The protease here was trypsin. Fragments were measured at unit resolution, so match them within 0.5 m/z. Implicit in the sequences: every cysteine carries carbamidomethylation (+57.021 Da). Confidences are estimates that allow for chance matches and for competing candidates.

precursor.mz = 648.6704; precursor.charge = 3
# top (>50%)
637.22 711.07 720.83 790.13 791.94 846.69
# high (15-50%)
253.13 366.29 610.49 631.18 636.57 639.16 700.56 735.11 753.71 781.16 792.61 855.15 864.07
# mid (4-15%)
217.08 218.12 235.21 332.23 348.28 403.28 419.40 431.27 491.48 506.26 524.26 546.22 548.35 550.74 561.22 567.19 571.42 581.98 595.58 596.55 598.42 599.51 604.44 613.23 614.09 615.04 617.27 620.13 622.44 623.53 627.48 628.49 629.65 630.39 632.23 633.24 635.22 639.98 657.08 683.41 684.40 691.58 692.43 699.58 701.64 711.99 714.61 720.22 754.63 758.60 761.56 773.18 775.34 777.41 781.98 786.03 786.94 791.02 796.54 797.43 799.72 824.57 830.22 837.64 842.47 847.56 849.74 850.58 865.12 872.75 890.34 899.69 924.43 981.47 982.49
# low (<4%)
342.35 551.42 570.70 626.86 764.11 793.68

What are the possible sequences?
* DHLGTPATGIGQIHQAEAK - 0.99

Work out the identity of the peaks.
790.13 [y16(2+)], 846.69 [y17(2+)], 711.07 [y14(2+)], 864.07 [b17(2+)], 610.49 [y18(3+)], 855.15 [b17-H2O(2+)], 366.29 [b3], 253.13 [b2], 683.41 [y6], 981.47 [y9], 850.58 [b9], 761.56 [y15(2+)], 622.44 [b13-H2O(2+)], 491.48 [y9(2+)], 524.26 [b5], 799.72 [b16(2+)], 796.54 [y7], 546.22 [y5], 982.49 [y9 isotope], 924.43 [y8], 684.40 [y6 isotope]

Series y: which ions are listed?
y5, y6, y7, y8, y9, y14, y15, y16, y17 and y18.

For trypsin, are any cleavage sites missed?
None present.

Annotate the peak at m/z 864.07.
That's b17(2+) at m/z 864.07, in other words the first 17 residues (DHLGTPATGIGQIHQAE), charge 2+.